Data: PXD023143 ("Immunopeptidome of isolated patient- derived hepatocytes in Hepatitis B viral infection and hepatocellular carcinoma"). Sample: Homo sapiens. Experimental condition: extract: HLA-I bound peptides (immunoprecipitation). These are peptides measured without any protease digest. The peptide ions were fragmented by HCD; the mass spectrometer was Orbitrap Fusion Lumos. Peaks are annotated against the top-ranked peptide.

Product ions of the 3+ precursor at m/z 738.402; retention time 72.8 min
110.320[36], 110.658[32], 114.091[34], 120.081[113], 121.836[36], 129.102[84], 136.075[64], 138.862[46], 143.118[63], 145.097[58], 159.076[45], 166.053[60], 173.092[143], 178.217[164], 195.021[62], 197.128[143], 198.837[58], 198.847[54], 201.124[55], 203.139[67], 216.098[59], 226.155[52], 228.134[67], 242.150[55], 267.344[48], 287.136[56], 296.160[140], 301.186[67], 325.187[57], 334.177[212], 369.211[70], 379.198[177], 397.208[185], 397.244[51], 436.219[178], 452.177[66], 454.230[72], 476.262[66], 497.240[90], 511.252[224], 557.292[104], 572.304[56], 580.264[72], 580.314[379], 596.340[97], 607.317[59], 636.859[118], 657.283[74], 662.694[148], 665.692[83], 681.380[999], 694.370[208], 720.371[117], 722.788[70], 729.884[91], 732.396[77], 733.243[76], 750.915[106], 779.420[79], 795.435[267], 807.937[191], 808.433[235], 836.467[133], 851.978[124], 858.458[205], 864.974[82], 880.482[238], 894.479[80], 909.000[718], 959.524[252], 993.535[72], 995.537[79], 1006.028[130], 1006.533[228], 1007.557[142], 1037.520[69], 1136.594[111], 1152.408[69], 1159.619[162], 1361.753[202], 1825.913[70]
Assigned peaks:
y12++ 681.380
y17++ 909.000
y14++ 795.435
y18++ 959.524
y16++ 880.482
b19++ M+1 1006.533
b6+ 511.252
y12+ 1361.753
b4+ 397.208
b5-H2O+ 436.219
b4-H2O+ 379.198
a2+ 197.128
int AT 173.092
y9+ 1007.557
b3+ 296.160
b19++ 1006.028
y15++ 851.978
y13-H2O++ 729.884
precursor-H2O+++ 732.396
b5+ 454.230
a4+ 369.211
int GGI 228.134
y2+ 203.139
int TGG 216.098
int AT-CO 145.097
int ATGG 287.136
int PK 226.155
int TG 159.076
Top hit: [Gln->pyro-Glu]-QIATGGIIDPKESHRLPVDIA
Confidence in the match: 90%
Elemental formula: C98H161N27O31; Calculated monoisotopic mass: 2212.1852 Da; Intensity explained: 51%; Cleavages seen: 8 of 20; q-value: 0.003; Protein match: Desmoplakin (DSP, P15924); Species: Homo sapiens; Order taken from the database: Q1-A3, I8-D9, P10-E12, S13-D19, I20-A21